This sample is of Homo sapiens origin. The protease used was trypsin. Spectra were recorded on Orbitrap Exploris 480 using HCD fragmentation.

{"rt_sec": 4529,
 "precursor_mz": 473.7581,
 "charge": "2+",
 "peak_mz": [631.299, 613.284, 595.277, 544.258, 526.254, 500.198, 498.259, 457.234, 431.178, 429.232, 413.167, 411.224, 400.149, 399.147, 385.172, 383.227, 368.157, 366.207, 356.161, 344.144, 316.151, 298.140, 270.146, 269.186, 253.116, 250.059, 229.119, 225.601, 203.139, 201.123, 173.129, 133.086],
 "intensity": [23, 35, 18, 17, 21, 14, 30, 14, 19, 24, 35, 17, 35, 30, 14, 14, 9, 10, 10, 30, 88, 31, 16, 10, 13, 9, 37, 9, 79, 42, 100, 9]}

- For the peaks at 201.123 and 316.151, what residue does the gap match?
  The step is 115.028; aspartate (D) has residue mass 115.027 and matches it.

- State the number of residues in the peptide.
  It has 9 residues.

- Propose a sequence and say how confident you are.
  1) SLDLDSIIA (high, 99%)

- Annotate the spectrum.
  a2 173.129, b2 201.123, y2 203.139, int LD 229.119, b3-H2O 298.140, b3 316.151, int DLD 344.144, b4-H2O 411.224, b4 429.232, int DLDS 431.178, b5-H2O 526.254, b5 544.258, b6-H2O 613.284, b6 631.299

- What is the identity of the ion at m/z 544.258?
  The signal at m/z 544.258 corresponds to b5, namely the first 5 residues (SLDLD), charge 1+.